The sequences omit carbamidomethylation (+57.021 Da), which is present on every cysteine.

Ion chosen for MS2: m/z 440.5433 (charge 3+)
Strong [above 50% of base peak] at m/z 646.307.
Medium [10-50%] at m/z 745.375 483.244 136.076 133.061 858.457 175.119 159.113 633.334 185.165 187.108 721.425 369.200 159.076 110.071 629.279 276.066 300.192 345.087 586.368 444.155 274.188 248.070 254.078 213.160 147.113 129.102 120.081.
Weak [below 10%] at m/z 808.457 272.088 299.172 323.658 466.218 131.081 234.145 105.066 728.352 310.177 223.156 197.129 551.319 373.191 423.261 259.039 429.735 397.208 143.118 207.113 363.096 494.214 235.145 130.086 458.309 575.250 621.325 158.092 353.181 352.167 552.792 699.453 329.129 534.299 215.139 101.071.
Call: DCSVLVYNGHR, 0.99
Modified residues: only the fixed ones
Bond coverage: 8 of 10
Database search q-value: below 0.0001
Taxon: Toxoplasma gondii
Observed mass: 1318.608 Da
Fragment annotation: 175.119 [y_1], 369.200 [y_3], 483.244 [y_4], 646.307 [y_5], 323.658 [y_5(2+)], 745.375 [y_6], 373.191 [y_6(2+)], 858.457 [y_7], 429.735 [y_7(2+)], 276.066 [b_2], 363.096 [b_3], 575.250 [b_5], 158.092 [y_1-17], 466.218 [y_4-17], 629.279 [y_5-17], 728.352 [y_6-17], 345.087 [b_3-18], 444.155 [b_4-18], 248.070 [a_2], 159.113 [internal SV-28], 185.165 [internal VL-28], 187.108 [internal SV], 213.160 [internal VL], 300.192 [internal SVL], 110.071 [immonium H], 136.076 [immonium Y]

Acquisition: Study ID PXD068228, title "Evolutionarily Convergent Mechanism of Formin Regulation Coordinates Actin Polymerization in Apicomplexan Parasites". Taxonomy: Toxoplasma gondii ME49. Recorded for this sample: strain: ME49; extract: in-gel tryptic digest. The digesting enzyme was trypsin. Instrument for these spectra: Orbitrap Eclipse.